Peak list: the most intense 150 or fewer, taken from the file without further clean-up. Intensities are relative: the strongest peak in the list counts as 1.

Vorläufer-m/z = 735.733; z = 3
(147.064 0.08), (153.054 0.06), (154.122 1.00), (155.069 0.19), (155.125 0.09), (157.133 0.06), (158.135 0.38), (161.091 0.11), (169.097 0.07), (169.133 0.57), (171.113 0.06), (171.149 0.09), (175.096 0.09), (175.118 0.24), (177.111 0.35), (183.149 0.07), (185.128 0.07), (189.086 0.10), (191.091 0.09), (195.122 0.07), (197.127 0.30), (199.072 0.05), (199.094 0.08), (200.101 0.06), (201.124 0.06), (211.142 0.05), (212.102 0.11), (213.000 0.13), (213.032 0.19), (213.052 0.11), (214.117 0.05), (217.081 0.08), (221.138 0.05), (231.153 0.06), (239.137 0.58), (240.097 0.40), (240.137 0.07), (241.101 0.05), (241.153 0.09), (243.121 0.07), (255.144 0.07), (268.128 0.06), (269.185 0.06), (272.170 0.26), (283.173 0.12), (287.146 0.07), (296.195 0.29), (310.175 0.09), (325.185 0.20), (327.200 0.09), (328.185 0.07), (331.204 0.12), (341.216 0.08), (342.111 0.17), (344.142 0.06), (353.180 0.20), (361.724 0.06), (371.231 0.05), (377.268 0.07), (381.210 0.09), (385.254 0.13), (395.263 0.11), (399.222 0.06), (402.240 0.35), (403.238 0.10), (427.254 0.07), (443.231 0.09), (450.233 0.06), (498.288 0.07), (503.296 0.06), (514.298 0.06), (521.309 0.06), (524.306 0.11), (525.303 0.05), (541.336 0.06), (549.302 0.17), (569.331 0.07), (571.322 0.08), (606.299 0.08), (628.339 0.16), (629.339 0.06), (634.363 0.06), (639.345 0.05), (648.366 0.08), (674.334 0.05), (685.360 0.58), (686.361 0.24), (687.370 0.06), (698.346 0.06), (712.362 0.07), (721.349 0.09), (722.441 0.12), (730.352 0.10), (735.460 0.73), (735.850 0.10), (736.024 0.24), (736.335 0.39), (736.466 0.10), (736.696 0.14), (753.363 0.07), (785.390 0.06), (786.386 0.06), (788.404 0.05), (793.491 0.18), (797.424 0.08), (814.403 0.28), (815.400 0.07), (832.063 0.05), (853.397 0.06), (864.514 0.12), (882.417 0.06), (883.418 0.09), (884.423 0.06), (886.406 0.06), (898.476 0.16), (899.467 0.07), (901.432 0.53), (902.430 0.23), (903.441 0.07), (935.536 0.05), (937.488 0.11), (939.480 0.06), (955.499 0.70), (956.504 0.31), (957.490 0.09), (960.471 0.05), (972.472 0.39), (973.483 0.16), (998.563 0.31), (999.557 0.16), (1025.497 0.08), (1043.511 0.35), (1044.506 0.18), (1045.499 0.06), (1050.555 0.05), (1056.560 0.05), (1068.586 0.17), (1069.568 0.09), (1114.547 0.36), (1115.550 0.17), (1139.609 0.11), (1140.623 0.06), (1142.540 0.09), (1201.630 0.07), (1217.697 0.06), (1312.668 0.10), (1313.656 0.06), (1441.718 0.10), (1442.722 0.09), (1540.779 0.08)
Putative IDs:
1. QQIPVVVEK(but)AAASEGGGELPR, 90%
PTMs: butyrylation on K9 | Elemental formula: C96H161N27O32 | Backbone bonds with an ion: 15 of 20 | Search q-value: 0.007 | Observed mass: 2204.177 Da
Fragment annotation: y1 175.12, AAA internal 214.12, b2-NH3 240.10, b2-NH3 isotope 241.10, y2-NH3 255.14, y2 272.17, PVV internal 296.20, VVE-H2O internal 310.18, VVE internal 328.19, K(but)AA internal 341.22, b3-NH3 353.18, EK(but)A-H2O internal 381.21, y3 385.25, PVVV internal 395.26, EK(but)A internal 399.22, VEK(but) internal 427.25, b4-NH3 450.23, VEK(but)A internal 498.29, y4 514.30, PVVVE internal 524.31, b5-NH3 549.30, y5 571.32, y6 628.34, y6 isotope 629.34, b6-NH3 648.37, y7 685.36, y7 isotope 686.36, y7 2nd isotope 687.37, y14-H2O++ 712.36, PVVVEK(but) internal 722.44, y8 814.40, y8 isotope 815.40, y9-H2O 883.42, y9-H2O isotope 884.42, y9 901.43, y9 isotope 902.43, y10 972.47, y10 isotope 973.48, y11-H2O 1025.50, y11 1043.51, y11 isotope 1044.51, y12 1114.55, y12 isotope 1115.55, y13 1312.67, y14 1441.72, y14 isotope 1442.72, y15 1540.78

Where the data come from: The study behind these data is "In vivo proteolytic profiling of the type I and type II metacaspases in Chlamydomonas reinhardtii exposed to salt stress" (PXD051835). Sample: Chlamydomonas reinhardtii. Conditions of this sample: material: cells; extract: N-terminal peptides enriched by strong cation exchange; mix: wild type (light label) and metacaspase mutant (heavy label). Proteolysis was carried out with trypsin. Fragmentation was carried out by HCD, with Q Exactive HF as the instrument.